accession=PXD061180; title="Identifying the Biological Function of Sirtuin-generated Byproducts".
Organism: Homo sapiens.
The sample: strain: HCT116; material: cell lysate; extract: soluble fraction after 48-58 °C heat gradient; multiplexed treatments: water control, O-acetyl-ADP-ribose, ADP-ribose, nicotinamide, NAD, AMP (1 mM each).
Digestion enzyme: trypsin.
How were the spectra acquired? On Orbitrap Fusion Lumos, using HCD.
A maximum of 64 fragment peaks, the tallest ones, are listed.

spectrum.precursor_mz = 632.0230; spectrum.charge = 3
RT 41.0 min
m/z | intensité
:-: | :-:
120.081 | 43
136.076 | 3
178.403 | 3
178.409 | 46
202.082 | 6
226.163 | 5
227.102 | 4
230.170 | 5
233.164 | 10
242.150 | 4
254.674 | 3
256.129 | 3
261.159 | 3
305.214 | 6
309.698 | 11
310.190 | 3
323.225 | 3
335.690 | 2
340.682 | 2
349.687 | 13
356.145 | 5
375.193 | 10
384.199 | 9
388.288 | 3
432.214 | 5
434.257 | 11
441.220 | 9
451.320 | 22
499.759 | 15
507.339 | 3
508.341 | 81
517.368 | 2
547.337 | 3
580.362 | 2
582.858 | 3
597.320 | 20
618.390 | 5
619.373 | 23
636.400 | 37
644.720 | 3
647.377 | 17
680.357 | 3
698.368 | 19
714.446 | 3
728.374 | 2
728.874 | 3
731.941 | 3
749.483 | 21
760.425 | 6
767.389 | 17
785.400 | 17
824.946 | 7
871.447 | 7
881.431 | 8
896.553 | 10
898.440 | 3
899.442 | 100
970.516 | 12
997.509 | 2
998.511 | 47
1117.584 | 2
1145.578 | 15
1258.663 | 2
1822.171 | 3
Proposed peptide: [TMTpro]-EYTSNVFLQGK[TMTpro]
P(correct): 99%
Competing matches: -
Calculated mass: 1893.0493 Da
Precursor mass error: -1.1 ppm
Bond coverage: 10 of 10
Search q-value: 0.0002
Species: Homo sapiens
Annotation:
120.081,imm F
136.076,imm Y
202.082,internal SN
226.163,y1^2
233.164,internal FL-CO
242.150,internal LQ
254.674,y2^2
261.159,internal FL
305.214,intact tag
310.190,y3-NH3^2
434.257,b1
451.320,y1
508.341,y2
597.320,b2
618.390,y3-H2O
619.373,y3-NH3
636.400,y3
680.357,b3-H2O
698.368,b3
749.483,y4
767.389,b4-H2O
785.400,b4
871.447,a5
881.431,b5-H2O
896.553,y5
899.442,b5
970.516,a6
998.511,b6
1117.584,a7
1145.578,b7
1258.663,b8